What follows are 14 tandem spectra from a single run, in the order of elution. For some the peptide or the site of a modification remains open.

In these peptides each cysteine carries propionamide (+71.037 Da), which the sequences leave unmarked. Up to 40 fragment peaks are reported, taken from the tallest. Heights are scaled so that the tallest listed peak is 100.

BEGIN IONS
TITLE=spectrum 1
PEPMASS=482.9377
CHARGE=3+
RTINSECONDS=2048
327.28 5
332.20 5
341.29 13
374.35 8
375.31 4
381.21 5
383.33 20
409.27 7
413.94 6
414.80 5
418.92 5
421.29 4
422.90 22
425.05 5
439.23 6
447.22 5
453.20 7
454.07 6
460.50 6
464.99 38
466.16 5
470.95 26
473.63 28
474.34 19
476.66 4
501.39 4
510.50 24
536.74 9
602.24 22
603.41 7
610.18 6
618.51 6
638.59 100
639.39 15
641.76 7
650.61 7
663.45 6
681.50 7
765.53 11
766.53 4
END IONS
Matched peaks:
341.29	b7²⁺
422.90	b8²⁺
536.74	b10²⁺
638.59	y11²⁺
681.50	b7
Hits:
1) GLSRPVAYDIVQ(+0.98)K (medium)
2) GLSRPVAYDIVQK at M+1 (very low)
The 1 Da shift has two readings: isotope or deamidation.

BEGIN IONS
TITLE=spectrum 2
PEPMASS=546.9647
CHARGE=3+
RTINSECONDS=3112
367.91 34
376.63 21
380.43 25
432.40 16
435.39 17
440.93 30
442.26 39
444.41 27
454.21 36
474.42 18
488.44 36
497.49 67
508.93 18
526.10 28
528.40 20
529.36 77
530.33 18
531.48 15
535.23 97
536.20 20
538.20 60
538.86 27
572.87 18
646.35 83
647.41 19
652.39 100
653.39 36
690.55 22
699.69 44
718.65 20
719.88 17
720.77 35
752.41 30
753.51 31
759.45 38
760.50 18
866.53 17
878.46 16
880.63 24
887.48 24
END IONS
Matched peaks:
367.91	b8-H2O²⁺
380.43	y7²⁺
435.39	y8-H2O²⁺
440.93	b9²⁺
444.41	y8²⁺
474.42	y4
488.44	b10-H2O²⁺
497.49	b10²⁺
572.87	y11²⁺
646.35	y6
647.41	y6 13C
690.55	y14-H2O²⁺
699.69	y14²⁺
752.41	b8
759.45	y7
760.50	y7 13C
880.63	b9
887.48	y8
Hits:
1) QIPGVGTVQLN(+0.98)GGLER (high)

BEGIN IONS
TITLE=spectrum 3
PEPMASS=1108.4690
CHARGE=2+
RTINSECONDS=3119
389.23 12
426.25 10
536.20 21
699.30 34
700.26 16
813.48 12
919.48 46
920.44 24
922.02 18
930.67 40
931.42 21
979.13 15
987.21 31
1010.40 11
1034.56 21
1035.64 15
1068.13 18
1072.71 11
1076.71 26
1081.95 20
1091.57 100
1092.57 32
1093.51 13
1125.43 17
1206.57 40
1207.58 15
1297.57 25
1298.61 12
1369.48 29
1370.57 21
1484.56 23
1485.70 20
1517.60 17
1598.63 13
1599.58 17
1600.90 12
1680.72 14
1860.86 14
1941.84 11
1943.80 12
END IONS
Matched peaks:
389.23	y4
536.20	y5
699.30	y6
700.26	y6 13C
919.48	y8
920.44	y8 13C
930.67	y16²⁺
987.21	y17²⁺
1010.40	b9
1034.56	y9
1035.64	y9 13C
1091.57	y10
1092.57	y10 13C
1125.43	b10
1206.57	y11
1207.58	y11 13C
1297.57	b12
1298.61	b12 13C
1369.48	y12
1370.57	y12 13C
1484.56	y13
1485.70	y13 13C
1517.60	b14
1598.63	y14
1680.72	b15
1941.84	b17
Hits:
1) SGVLNM(+15.99)NDYDGN(+0.98)GYYFNAGK (high)

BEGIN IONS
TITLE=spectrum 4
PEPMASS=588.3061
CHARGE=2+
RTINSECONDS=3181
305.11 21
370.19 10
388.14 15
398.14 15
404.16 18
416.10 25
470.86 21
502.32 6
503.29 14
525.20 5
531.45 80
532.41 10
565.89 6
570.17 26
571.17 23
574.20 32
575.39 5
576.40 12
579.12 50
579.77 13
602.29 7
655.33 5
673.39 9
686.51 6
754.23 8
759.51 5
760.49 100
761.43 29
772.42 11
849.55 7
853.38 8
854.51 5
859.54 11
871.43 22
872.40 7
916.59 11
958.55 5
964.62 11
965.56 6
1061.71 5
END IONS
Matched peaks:
305.11	y3
388.14	a5
398.14	b5-H2O
404.16	y4
416.10	b5
502.32	y10²⁺
503.29	y5
574.20	y6
575.39	y6 13C
579.12	parent-H2O²⁺
602.29	b6
655.33	b7-H2O
673.39	b7
754.23	b8-H2O
760.49	y7
761.43	y7 13C
772.42	b8
853.38	b9-H2O
859.54	y8
871.43	b9
872.40	b9 13C
916.59	y9
958.55	b10
Hits:
1) N(+0.98)GSGVWAVVSAK (high)

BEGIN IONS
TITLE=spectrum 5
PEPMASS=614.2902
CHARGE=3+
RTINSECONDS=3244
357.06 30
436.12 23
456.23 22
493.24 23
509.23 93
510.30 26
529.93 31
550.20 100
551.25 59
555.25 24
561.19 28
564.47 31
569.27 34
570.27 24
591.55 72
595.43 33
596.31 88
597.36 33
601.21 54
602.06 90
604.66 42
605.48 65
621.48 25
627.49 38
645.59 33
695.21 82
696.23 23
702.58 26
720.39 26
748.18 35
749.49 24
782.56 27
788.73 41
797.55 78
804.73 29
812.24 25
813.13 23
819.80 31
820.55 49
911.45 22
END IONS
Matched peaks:
456.23	y8²⁺ or b8-H2O²⁺
509.23	y4
510.30	y4 13C
529.93	y9²⁺
564.47	b10-H2O²⁺
602.06	b11²⁺
695.21	y6 or b13²⁺
748.18	y13²⁺
782.56	b7
797.55	y14²⁺
911.45	y8
Hits:
1) FVVTATYFSEGEGNYR at M+1 (medium)

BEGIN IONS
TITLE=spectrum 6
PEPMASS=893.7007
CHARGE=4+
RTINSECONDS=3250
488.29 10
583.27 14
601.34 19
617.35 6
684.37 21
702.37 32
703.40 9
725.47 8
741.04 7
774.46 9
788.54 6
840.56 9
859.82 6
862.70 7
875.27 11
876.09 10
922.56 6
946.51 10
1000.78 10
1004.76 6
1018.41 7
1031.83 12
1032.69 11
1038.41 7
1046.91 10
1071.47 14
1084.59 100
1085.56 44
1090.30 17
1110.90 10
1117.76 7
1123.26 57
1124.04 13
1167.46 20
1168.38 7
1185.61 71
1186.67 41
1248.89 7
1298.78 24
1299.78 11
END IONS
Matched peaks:
488.29	b9²⁺
788.54	y8
946.51	y10
1046.91	b21²⁺
1110.90	b22²⁺
1123.26	b33³⁺
1167.46	b23²⁺
Hits:
1) TYVSADKPICVVADDSGGGKGQIYQSADTLVGVGK at M+2 (medium)

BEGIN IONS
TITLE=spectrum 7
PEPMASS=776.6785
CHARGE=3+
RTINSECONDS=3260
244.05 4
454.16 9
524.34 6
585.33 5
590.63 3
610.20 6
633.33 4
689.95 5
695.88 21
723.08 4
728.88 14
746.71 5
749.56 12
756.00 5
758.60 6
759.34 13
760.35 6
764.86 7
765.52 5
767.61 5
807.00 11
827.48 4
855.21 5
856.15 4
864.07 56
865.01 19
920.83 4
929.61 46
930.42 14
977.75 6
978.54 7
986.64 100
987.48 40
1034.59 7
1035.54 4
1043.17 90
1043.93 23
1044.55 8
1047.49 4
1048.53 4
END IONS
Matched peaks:
244.05	b3
454.16	b5-NH3
524.34	y9²⁺
585.33	b6-NH3
610.20	y11²⁺
695.88	y18³⁺
728.88	y19³⁺
749.56	y13²⁺
807.00	y14²⁺
827.48	y7
864.07	y15²⁺
929.61	y16²⁺
986.64	y17²⁺
1043.17	y18²⁺
1047.49	y9
Hits:
1) SGVLNMNDYDGN(+0.98)GYYFNAGKK (medium)

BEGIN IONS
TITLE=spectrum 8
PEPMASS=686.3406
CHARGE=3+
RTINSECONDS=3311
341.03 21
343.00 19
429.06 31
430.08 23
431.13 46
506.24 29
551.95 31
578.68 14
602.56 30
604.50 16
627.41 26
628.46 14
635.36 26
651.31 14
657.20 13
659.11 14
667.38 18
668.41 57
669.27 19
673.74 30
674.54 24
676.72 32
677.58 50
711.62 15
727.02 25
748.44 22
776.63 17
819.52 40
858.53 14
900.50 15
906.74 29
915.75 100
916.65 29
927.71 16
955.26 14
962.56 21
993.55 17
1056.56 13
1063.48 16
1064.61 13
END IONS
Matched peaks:
506.24	y5
578.68	y10²⁺
604.50	b5
635.36	y6
711.62	b12²⁺
727.02	y13²⁺
748.44	y7
819.52	y8 or b14²⁺
900.50	b8
915.75	y16²⁺
993.55	y9
1063.48	b9
1064.61	b9 13C
Hits:
1) IIYVDPQAYCAIESQSGK at M+1 (fairly high)

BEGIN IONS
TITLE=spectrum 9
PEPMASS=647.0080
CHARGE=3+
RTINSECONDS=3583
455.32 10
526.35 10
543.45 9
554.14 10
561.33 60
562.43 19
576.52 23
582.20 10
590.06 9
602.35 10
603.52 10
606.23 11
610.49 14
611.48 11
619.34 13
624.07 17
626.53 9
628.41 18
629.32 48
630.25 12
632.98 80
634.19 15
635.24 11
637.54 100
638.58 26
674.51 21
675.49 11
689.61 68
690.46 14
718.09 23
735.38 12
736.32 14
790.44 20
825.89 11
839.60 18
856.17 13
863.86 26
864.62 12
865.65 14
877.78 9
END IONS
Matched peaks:
561.33	y5
562.43	y5 13C
576.52	b11²⁺
632.98	b12²⁺
674.51	y6
675.49	y6 13C
689.61	b13²⁺
718.09	b14²⁺
825.89	b16²⁺ or y15-H2O²⁺
Hits:
1) LVGMDHVQAEALLGDTIR at M+1 (low)

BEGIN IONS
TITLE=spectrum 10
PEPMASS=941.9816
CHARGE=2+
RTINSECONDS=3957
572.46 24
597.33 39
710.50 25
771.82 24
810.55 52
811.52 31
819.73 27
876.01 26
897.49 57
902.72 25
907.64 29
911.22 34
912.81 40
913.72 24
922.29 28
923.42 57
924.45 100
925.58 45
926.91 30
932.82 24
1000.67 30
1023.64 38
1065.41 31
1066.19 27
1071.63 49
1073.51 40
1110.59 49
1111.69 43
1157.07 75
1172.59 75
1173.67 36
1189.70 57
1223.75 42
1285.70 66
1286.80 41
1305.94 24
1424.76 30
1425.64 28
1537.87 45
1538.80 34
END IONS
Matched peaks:
597.33	b6
710.50	b7
932.82	parent-H2O²⁺
1000.67	y8
1071.63	y9
1172.59	y10
1173.67	y10 13C
1285.70	y11
1286.80	y11 13C
Hits:
1) APDAEIITADVTFVEYK at M+1 (medium)

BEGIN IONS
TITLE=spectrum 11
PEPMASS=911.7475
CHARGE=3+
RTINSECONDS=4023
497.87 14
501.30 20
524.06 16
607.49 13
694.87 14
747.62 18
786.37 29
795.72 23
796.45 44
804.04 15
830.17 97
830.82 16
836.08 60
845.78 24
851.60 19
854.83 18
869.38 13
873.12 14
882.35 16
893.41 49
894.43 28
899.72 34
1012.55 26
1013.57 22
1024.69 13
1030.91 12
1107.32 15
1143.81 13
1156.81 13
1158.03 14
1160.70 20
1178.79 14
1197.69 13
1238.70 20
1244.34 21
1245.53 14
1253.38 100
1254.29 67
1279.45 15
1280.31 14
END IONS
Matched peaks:
747.62	y12²⁺
804.04	y13²⁺
854.83	y14²⁺
893.41	b9-H2O
894.43	b9-H2O 13C
899.72	y7
1024.69	b10
1160.70	y9
1197.69	b22²⁺
1238.70	b12
1244.34	y22-H2O²⁺
1253.38	y22²⁺
1279.45	b23²⁺
Hits:
1) IIPGANSEELTIFDANM(+15.99)EDMGEYR at M+2 (low)
2) IIPGANSEELTIFDANMEDM(+15.99)GEYR at M+2 (low)
Too few site-determining ions to place the modification firmly.

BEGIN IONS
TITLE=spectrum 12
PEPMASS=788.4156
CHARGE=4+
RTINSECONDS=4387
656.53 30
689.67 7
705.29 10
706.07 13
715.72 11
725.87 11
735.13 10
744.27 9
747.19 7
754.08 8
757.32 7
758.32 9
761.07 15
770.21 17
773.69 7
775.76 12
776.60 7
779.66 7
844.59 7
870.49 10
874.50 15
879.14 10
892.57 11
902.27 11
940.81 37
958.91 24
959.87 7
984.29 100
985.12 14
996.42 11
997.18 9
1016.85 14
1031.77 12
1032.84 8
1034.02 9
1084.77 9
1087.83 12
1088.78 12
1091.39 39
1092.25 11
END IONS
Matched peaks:
689.67	y20³⁺
757.32	y7
870.49	b8
879.14	y17²⁺
984.29	y19²⁺
1091.39	y21²⁺
Hits:
1) TVEEVLQAVDVPICIGGSGNPDKDPVVLSK at M+1 (medium)

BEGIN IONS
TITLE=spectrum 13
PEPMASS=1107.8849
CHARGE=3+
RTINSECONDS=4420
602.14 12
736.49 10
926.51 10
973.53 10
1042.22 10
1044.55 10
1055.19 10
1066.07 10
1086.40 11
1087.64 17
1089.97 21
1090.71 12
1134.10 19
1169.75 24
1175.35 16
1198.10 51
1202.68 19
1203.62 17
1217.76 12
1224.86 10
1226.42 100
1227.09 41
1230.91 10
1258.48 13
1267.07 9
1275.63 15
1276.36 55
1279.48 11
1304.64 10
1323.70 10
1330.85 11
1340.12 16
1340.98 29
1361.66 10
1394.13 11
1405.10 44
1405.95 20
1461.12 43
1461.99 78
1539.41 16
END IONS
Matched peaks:
602.14	y11²⁺
1089.97	y20²⁺
1198.10	y23²⁺
1202.68	y11
1203.62	y11 13C
1226.42	y24²⁺
1275.63	y25²⁺
1340.12	y26²⁺
1405.10	y27²⁺
1461.12	y28²⁺
1539.41	y30²⁺
Hits:
1) NEGVLEEVGGASYLTALTNTVPTAANVSHYSR at M+1 (low)
2) NEGVLEEVGGASYLTALTNTVPTAAN(+0.98)VSHYSR (very low)
3) NEGVLEEVGGASYLTALTN(+0.98)TVPTAANVSHYSR (very low)
The 1 Da shift has two readings: isotope or deamidation.

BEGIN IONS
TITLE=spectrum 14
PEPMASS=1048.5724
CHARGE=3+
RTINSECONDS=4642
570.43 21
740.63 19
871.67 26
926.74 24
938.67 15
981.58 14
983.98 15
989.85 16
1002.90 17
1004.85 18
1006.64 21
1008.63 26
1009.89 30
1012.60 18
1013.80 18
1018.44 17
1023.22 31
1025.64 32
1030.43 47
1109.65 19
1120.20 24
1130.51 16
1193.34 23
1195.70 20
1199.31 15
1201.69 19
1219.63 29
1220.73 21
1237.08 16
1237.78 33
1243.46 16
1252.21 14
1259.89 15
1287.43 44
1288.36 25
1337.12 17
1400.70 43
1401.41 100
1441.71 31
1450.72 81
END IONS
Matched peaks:
570.43	y5
740.63	y7
926.74	y9
1008.63	y10-NH3
1025.64	y10
1193.34	b25-H2O²⁺
1195.70	y12
1219.63	b12-H2O
1220.73	b12-H2O 13C
1237.78	b12
1287.43	b27²⁺
1400.70	b29²⁺
1441.71	b30-H2O²⁺
1450.72	b30²⁺
Hits:
1) FTVTSGDDSLTLPLMAIGGAGIVSVVANIVPK at M+1 (fairly high)

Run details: The sample: run type: fraction series; organism: Methanosaeta and Candidatus Velamenicoccus archaeovorus (enrichment culture); material: cells; medium: methanogenic medium with limonene as carbon source; fraction: gel slice 01. Enzyme used for proteolysis: trypsin. Instrument: LTQ Orbitrap Velos (fragmentation by CID). Low-resolution MS/MS; allow 0.5 m/z on fragment masses.